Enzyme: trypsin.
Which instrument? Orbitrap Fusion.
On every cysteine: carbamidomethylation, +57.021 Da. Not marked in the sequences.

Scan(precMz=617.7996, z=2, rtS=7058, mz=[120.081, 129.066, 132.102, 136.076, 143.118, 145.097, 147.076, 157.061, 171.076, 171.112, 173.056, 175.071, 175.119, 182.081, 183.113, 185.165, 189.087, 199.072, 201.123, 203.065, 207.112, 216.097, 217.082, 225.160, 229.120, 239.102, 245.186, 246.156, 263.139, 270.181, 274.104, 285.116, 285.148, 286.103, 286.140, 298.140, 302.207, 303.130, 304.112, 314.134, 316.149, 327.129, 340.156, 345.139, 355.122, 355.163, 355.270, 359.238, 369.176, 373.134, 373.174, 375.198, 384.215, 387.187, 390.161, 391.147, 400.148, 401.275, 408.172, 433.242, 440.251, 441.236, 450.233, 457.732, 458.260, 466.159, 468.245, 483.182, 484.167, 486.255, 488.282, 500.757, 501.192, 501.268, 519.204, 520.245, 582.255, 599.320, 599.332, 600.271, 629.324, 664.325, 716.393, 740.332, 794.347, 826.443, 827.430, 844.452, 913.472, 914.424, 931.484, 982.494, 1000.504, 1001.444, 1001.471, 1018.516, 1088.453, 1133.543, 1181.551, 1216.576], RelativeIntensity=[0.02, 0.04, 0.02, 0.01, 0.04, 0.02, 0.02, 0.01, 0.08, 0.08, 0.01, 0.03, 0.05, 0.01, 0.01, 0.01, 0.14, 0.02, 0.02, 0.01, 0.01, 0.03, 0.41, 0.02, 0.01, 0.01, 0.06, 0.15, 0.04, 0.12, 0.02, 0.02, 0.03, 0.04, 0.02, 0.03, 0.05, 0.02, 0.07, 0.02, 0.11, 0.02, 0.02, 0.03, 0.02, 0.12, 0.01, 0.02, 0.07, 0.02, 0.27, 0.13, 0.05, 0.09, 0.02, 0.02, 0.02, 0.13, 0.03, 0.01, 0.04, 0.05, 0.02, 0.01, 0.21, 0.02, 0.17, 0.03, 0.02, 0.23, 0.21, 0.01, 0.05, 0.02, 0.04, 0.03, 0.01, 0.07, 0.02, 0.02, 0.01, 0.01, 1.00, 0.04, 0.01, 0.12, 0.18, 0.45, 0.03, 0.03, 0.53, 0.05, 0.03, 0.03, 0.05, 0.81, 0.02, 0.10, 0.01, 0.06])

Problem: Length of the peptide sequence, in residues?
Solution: Its length is 11 residues.

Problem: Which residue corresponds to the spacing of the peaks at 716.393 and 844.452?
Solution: A gap of 128.059 fits glutamine (Q), residue mass 128.059.

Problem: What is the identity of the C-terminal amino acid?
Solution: Arginine, written R.

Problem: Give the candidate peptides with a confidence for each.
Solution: TDSSQVEIEAR [0.99]

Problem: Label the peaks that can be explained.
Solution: y1 175.119, y2 246.156, y3 375.198, y4 488.282, y6 716.393, y7 844.452, y8 931.484, y9 1018.516, y10 1133.543, b2 217.082, b3 304.112, b4 391.147, b5 519.204, y5-H2O 599.320, y7-H2O 826.443, y7-NH3 827.430, y8-H2O 913.472, y8-NH3++ 457.732, y9-H2O 1000.504, y9-H2O++ 500.757, b2-H2O 199.072, b3-H2O 286.103, b4-H2O 373.134, b5-H2O 501.192, a2 189.087, int SS-CO 147.076, int SS-H2O 157.061, int SS 175.071, int VE-CO 201.123, int DS 203.065, int SQ 216.097, int VE 229.120, int SSQ 303.130

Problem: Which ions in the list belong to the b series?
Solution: b2, b3, b4 and b5.

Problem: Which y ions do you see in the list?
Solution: y1, y2, y3, y4, y6, y7, y8, y9 and y10.

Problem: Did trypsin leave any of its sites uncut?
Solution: None present.